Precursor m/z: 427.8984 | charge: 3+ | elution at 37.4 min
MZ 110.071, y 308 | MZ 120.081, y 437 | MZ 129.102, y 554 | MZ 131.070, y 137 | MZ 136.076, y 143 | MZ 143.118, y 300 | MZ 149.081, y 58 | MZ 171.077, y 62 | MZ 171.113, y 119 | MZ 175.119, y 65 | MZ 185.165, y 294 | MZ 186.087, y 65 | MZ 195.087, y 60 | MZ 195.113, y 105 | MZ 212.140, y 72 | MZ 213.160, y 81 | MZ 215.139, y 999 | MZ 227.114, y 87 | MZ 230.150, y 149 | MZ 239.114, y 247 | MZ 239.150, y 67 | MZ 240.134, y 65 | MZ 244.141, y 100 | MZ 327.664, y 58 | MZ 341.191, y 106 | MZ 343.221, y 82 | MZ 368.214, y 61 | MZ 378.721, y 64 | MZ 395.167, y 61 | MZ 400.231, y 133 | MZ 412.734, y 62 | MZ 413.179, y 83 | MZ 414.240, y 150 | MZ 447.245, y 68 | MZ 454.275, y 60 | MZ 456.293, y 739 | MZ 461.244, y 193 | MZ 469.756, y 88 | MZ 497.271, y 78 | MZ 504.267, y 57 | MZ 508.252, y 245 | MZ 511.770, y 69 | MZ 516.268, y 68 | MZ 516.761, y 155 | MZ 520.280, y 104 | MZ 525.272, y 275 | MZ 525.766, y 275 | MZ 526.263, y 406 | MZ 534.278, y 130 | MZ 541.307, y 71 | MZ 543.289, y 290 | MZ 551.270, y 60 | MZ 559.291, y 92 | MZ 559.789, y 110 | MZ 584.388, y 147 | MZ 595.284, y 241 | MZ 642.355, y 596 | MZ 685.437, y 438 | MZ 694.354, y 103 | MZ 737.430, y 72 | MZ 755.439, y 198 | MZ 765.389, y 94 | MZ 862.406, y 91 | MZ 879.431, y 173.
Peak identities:
ion	m/z
y2 +PV	215.139
b2 +HT	239.114
b4 +SS	413.179
b5 +L	526.263
b8 2+ +KVA	412.734
b9 2+ +N	469.756
b10 2+ +E	534.278
b4-H2O	395.167
b5-H2O	508.252
b7-H2O 2+	368.214
b9-NH3 2+	461.244
b10-H2O 2+	525.272
b10-NH3 2+	525.766
imm(H)	110.071
First choice: HTSSLKVANEPV (99%)
Modified residues: none; Chemical formula: C55H92N16O19; Calculated mass: 1280.6725 Da; Intensity explained: 31%; Bonds covered: 6 of 11; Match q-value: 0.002; Organism: Homo sapiens; Precursor neutral mass: 1280.673 Da; Order not fixed by the main ion series: H1-T2, K6-A8, P11-V12

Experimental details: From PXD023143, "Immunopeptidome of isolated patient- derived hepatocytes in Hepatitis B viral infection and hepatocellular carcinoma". Sample organism: Homo sapiens. Recorded for this sample: extract: HLA-I bound peptides (immunoprecipitation). Which protease was used? None; the peptides were measured undigested. For these measurements the instrument was Orbitrap Fusion Lumos and fragmentation was done by HCD.